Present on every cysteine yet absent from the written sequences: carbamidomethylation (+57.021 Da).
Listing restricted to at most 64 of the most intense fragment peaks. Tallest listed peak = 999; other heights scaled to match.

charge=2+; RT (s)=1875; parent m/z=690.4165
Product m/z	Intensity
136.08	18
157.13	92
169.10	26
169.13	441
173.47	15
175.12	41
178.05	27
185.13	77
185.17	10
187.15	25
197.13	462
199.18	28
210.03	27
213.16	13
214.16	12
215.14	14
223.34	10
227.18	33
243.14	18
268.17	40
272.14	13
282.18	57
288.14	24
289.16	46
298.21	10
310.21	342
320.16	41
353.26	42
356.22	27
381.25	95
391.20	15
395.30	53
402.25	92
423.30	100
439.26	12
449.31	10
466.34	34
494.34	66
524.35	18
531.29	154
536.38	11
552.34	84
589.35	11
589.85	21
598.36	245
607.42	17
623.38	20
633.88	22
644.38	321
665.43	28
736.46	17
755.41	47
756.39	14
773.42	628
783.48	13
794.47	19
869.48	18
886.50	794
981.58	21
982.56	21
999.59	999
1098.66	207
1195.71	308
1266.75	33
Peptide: IAPVLLEIELNR
Assignment confidence: 99%
Chemical formula: C63H110N16O18; Theoretical neutral mass: 1378.8184 Da; Error: +0.0 ppm; Explained intensity: 94%; Cleavages seen: 11 of 11; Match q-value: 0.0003; Neutral mass: 1378.818 Da; Residues the ladder does not order: none
Fragment matches:
  157.13 a2
  169.10 internal AP
  169.13 internal PV-28
  175.12 y1
  185.13 b2
  185.17 internal VL-28
  197.13 internal PV
  199.18 internal LL-28
  213.16 internal VL
  215.14 internal LE-28
  227.18 internal LL
  243.14 internal LE
  268.17 internal APV
  272.14 y2-17
  282.18 b3
  289.16 y2
  310.21 internal PVL
  353.26 a4
  356.22 internal LLE
  381.25 b4
  402.25 y3
  423.30 internal PVLL
  466.34 a5
  494.34 b5
  531.29 y4
  552.34 internal PVLLE
  589.35 y10-18(2+)
  589.85 y10-17(2+)
  598.36 y10(2+)
  607.42 b6
  633.88 y11(2+)
  644.38 y5
  665.43 internal PVLLEI
  736.46 b7
  755.41 y6-18
  756.39 y6-17
  773.42 y6
  869.48 y7-17
  886.50 y7
  981.58 y8-18
  982.56 y8-17
  999.59 y8
  1098.66 y9
  1195.71 y10
  1266.75 y11

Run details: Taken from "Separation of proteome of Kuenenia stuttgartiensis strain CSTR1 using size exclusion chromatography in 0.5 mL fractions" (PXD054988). Organism: Candidatus Kuenenia stuttgartensis. Conditions of this sample: run type: fraction series; strain: CSTR1; material: cell extract; extract: size exclusion fraction F3 (0.5 mL); fraction: F3. Digestion protease: trypsin. Mass spectrometer Orbitrap Fusion, fragmentation HCD.